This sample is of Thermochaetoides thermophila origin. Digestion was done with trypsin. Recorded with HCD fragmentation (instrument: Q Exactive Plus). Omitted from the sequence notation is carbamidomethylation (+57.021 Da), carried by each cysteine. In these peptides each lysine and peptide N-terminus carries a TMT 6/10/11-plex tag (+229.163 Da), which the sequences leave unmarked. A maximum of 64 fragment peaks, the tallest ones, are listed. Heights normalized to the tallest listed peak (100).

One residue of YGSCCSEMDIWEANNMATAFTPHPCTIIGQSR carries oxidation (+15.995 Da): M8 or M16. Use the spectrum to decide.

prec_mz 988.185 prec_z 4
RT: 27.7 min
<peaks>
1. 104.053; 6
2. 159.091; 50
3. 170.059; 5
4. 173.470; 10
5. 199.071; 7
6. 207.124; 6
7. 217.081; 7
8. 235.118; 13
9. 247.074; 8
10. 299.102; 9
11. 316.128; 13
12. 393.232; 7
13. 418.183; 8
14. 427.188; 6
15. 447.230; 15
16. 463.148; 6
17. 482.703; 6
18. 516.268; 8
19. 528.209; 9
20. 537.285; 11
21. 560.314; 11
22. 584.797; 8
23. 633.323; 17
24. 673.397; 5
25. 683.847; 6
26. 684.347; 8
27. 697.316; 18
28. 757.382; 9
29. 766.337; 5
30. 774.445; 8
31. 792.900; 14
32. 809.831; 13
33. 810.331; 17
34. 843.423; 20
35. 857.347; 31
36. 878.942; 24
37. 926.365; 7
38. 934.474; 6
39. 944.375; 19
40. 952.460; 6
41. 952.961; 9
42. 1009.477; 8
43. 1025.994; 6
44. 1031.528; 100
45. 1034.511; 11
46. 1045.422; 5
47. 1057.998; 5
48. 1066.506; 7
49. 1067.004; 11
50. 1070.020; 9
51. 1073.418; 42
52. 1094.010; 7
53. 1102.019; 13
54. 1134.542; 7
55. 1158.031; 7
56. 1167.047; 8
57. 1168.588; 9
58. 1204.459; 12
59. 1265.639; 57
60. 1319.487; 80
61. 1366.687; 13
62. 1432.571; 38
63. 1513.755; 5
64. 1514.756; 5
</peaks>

Supporting ion data: y20^2+ at 1102.019, b9 at 1319.487 and b10 at 1432.571. Fit: M16, not M8. The modification resides on M16; written in full, YGSCCSEMDIWEANNM[+15.9949]ATAFTPHPCTIIGQSR.

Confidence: almost certain
Assigned peaks: 104.053 is Imm-M, 159.091 is Imm-W, 199.071 is int SE-H2O, 207.124 is int PH-CO, 217.081 is int SE, 235.118 is int PH, 247.074 is int MD, 316.128 is int WE, 393.232 is b1, 447.230 is y4, 463.148 is int SEMD, 516.268 is y9^2+, 537.285 is b3, 560.314 is y5, 584.797 is y10^2+, 633.323 is y11^2+, 673.397 is y6, 683.847 is y12^2+, 684.347 is y12^2+ isotope, 697.316 is b4, 757.382 is y13^2+, 774.445 is y7, 792.900 is y14^2+, 843.423 is y15^2+, 857.347 is b5, 878.942 is y16^2+, 926.365 is b6-H2O, 934.474 is y8, 944.375 is b6, 952.460 is y17^2+, 952.961 is y17^2+ isotope, 1009.477 is y18^2+, 1031.528 is y9, 1045.422 is a7, 1066.506 is y19^2+, 1067.004 is y19^2+ isotope, 1070.020 is y20-CH4SO^2+, 1073.418 is b7, 1102.019 is y20^2+, 1158.031 is y21-NH3^2+, 1168.588 is y10, 1204.459 is b8, 1265.639 is y11, 1319.487 is b9, 1366.687 is y12, 1432.571 is b10, 1513.755 is y13, 1514.756 is y13 isotope